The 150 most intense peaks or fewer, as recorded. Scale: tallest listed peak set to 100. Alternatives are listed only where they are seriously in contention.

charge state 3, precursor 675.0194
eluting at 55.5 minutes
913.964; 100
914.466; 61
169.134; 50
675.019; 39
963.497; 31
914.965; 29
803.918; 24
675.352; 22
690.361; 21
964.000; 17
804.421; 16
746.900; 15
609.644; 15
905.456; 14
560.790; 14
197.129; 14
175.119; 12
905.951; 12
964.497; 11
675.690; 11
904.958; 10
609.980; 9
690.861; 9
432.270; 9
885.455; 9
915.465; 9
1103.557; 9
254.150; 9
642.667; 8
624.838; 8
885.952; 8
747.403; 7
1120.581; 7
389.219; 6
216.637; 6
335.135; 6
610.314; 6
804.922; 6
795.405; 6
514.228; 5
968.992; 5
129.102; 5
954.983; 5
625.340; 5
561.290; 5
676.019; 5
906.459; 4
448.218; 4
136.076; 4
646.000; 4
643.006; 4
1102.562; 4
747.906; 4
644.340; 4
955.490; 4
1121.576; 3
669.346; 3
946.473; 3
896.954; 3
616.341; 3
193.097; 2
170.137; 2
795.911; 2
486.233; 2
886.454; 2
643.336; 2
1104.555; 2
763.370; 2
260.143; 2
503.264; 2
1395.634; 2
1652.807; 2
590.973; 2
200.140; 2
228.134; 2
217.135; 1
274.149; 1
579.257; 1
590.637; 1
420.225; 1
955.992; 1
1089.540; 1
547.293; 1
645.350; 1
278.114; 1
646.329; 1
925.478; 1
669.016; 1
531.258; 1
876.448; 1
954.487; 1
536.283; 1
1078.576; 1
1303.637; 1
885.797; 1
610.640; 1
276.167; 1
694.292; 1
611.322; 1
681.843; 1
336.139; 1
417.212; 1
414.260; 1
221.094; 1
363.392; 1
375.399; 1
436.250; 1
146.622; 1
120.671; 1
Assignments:
136.076: Imm-Y
169.134: a2+
170.137: a2+ iso1
175.119: y1+
193.097: internal-GY-CO
197.129: b2+
200.140: internal-NL-CO
216.637: y3++
221.094: internal-GY
228.134: internal-NL
254.150: b3+
260.143: internal-MK
274.149: y4++
278.114: internal-YN
335.135: internal-GYN
336.139: internal-GYN iso1
389.219: a4+
414.260: y3-H2O+
417.212: b4+
432.270: y3+
448.218: internal-GYNL
503.264: y8-H2O++
514.228: b5-NH3+
531.258: b5+
547.293: y4+
560.790: y9++
561.290: y9++ iso1
590.637: y14+++
590.973: y14+++ iso1
609.644: y15+++
609.980: y15+++ iso1
610.314: y15+++ iso2
616.341: a6+
624.838: y10++
625.340: y10++ iso1
642.667: y16+++
643.006: y16+++ iso1
643.336: y16+++ iso2
644.340: b6+
645.350: b6+ iso1
669.016: p-H2O+++
669.346: p-NH3+++
675.019: p+++
675.352: p+++ iso1
675.690: p+++ iso2
676.019: p+++ iso3
681.843: y11-NH3++
690.361: y11++
690.861: y11++ iso1
746.900: y12++
747.403: y12++ iso1
747.906: y12++ iso2
763.370: y6+
795.405: y13-NH3++
795.911: y13-NH3++ iso1
803.918: y13++
804.421: y13++ iso1
804.922: y13++ iso2
876.448: y7+
885.455: y14++
885.952: y14++ iso1
886.454: y14++ iso2
904.958: y15-H2O++
905.456: y15-NH3++
905.951: y15-NH3++ iso1
906.459: y15-NH3++ iso2
913.964: y15++
914.466: y15++ iso1
914.965: y15++ iso2
915.465: y15++ iso3
954.487: y16-H2O++
954.983: y16-NH3++
955.490: y16-NH3++ iso1
955.992: y16-NH3++ iso2
963.497: y16++
964.000: y16++ iso1
964.497: y16++ iso2
1102.562: y9-H2O+
1103.557: y9-NH3+
1104.555: y9-NH3+ iso1
1120.581: y9+
1121.576: y9+ iso1
Potential peptides:
#1 PVGYNLMKPFLSEDTRR - 0.99
Mods: none
Chemical formula: C90H143N25O26S
Precursor error: +0.3 ppm
Source protein: SEC14-like protein 3 (SEC14L3, Q9UDX4)
Protein positions: 199-215
Protein's organism: Homo sapiens
Residues the ladder does not order: P9-F10, S12-E13, T15-R16

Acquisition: Material from Homo sapiens was analysed. Fragmentation used: HCD.